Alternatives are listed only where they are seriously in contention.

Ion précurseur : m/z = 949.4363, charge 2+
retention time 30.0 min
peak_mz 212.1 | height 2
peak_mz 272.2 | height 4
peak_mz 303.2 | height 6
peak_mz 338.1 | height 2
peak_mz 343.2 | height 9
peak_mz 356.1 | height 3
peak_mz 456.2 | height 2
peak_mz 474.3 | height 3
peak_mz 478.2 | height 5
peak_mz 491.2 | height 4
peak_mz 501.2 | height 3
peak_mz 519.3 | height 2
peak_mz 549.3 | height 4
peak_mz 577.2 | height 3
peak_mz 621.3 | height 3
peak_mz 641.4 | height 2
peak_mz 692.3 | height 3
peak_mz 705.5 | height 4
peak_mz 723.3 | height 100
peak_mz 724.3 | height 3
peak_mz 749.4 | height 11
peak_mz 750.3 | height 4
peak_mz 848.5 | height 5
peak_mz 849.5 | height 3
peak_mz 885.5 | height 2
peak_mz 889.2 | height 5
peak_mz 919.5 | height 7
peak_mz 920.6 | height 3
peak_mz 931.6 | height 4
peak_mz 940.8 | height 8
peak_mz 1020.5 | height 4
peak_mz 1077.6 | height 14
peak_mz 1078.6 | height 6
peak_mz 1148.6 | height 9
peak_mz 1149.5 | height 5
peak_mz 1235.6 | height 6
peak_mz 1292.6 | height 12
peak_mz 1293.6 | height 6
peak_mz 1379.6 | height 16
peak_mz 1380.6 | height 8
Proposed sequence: GPNSYSGSAGTAVGAYDAPR (confidence 0.99)
Formula: C80H120N24O30
Theoretical neutral mass: 1896.8602 Da
Mass error: -1.1 ppm
Intensity explained: 52%
Protein: Afadin (Afdn, Q9QZQ1)
Residues: 1742-1761
Measured neutral mass: 1896.858 Da
Specificity: one end was not made by the enzyme
Order not fixed by the main ion series: G1-S4, Y16-D17, P19-R20
Interpreted peaks: y2 at 272.2 | b4-H2O at 338.1 | y3 at 343.2 | b4 at 356.1 | a5 at 491.2 | b5-H2O at 501.2 | b5 at 519.3 | y5 at 621.3 | y6 at 692.3 | y7 at 749.4 | b8 at 750.3 | y8 at 848.5 | y8 isotope at 849.5 | y9 at 919.5 | y9 isotope at 920.6 | prec-H2O 2+ at 940.8 | y10 at 1020.5 | y11 at 1077.6 | y11 isotope at 1078.6 | y12 at 1148.6 | b13 at 1149.5 | y13 at 1235.6 | y14 at 1292.6 | y14 isotope at 1293.6 | y15 at 1379.6 | y15 isotope at 1380.6

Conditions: Source species: Mus musculus. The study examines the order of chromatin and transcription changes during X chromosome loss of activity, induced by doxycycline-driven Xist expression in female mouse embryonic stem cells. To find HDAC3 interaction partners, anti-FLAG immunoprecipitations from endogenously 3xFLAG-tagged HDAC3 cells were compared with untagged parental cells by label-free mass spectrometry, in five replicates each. Protein cleavage by trypsin. The instrument in this experiment was Orbitrap Fusion; ions were fragmented by HCD. Fragment m/z values are accurate only to about 0.5.